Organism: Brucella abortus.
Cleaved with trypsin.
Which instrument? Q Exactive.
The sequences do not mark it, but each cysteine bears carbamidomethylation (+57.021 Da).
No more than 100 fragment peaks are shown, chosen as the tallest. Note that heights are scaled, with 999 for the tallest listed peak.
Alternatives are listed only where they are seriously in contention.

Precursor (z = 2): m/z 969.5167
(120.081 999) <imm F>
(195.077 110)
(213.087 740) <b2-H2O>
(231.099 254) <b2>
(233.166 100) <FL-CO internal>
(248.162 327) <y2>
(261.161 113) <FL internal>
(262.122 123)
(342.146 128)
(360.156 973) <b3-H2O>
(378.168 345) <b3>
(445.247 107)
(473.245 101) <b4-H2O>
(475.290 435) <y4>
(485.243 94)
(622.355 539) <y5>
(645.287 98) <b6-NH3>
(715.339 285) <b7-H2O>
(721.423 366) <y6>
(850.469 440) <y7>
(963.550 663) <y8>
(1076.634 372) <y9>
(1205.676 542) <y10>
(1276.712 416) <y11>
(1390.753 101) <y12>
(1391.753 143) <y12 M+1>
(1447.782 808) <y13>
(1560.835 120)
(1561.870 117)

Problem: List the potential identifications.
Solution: ETFLGNAEILEVFNITK
Confidence in the match: 99%

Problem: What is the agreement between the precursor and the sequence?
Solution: m/z (calc) = 969.5146; error = +2.2 ppm.

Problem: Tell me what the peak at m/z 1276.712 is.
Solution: m/z 1276.712 is y11: the last 11 residues (AEILEVFNITK), charge 1+.

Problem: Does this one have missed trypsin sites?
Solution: The peptide contains none.

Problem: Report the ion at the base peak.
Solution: m/z 120.081: imm F, the immonium ion of phenylalanine.